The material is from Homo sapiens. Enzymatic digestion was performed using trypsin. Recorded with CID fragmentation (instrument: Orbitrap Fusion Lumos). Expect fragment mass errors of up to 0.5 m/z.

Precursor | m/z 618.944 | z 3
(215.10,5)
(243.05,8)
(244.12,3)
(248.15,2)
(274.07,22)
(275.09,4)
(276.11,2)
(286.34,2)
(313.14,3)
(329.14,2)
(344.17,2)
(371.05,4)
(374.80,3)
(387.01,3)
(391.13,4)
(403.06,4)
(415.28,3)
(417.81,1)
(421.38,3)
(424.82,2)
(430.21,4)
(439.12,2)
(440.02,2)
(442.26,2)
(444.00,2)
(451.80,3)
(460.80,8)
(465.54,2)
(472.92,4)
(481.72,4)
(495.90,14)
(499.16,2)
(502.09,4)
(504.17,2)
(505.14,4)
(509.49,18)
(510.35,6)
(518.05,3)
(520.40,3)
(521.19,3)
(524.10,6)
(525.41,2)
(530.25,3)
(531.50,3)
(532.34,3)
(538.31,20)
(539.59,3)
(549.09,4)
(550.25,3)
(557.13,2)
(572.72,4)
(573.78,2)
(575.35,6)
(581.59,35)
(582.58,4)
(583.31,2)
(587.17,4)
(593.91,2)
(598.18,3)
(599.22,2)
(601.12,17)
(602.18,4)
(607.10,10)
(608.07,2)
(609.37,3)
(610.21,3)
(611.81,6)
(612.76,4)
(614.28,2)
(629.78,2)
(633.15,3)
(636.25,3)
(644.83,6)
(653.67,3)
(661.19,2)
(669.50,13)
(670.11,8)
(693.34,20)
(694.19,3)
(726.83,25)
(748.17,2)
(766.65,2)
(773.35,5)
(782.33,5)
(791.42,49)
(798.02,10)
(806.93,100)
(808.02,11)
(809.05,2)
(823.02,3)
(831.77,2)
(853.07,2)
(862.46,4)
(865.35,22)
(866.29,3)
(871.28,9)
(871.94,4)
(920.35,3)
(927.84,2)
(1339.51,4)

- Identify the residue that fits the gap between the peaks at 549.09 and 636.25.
  A residue mass of 87.03, that of serine (S), matches the observed gap of 87.16.

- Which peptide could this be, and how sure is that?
    IEC[+57.0215]DDK[+229.1629]GDGSC[+57.0215]DVR (99%)

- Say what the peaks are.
  a2 at 215.10, b2 at 243.05, y2 at 274.07, b3 at 403.06, b6(2+) at 495.90, b4 at 518.05, y12(3+) at 538.31, y4 at 549.09, b8(2+) or y13(3+) at 581.59, b9-H2O(2+) at 601.12, y9(2+) at 611.81, b5 at 633.15, y5 at 636.25, y10(2+) at 669.50, y6 at 693.34, y6 isotope at 694.19, y11(2+) at 726.83, b12(2+) at 791.42, y12-H2O(2+) at 798.02, y12(2+) at 806.93, y8 at 865.35, y8 isotope at 866.29, y13(2+) at 871.28

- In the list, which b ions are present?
  b2, b3, b4, b5, b6 and b12.